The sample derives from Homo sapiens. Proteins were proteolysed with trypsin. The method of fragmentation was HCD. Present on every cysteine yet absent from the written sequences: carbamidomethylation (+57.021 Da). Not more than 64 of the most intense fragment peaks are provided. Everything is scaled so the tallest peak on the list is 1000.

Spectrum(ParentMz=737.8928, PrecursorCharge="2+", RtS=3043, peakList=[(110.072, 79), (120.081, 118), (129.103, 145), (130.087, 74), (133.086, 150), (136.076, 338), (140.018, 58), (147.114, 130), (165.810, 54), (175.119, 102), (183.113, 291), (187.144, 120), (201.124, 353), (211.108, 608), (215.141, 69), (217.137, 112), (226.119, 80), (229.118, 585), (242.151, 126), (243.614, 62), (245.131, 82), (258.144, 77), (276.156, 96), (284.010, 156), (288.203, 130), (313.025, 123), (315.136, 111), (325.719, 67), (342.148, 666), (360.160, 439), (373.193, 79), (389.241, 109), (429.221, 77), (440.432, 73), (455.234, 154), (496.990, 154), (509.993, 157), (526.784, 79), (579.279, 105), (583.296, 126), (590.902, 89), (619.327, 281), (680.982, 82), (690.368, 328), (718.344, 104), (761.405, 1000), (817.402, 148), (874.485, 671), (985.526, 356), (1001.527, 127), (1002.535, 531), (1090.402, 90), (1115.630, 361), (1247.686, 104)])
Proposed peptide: (ac)-SVMLQIAATELEK [99%]
Intensity explained: 68%; Organism: Homo sapiens; Order taken from the database: S1-V2, T9-E10
Explained peaks: y1-H2O 129.103, y1-NH3 130.087, y1 147.114, a2 201.124, b2-H2O 211.108, int(ML-CO) 217.137, b2 229.118, int(LQ) 242.151, int(ML) 245.131, y2-H2O 258.144, y2 276.156, b3-H2O 342.148, b3 360.160, int(MLQ) 373.193, y3 389.241, b4-H2O 455.234, b5-H2O 583.296, y5 619.327, y6 690.368, y7 761.405, y8 874.485, y9-NH3 985.526, y9 1002.535, y10 1115.630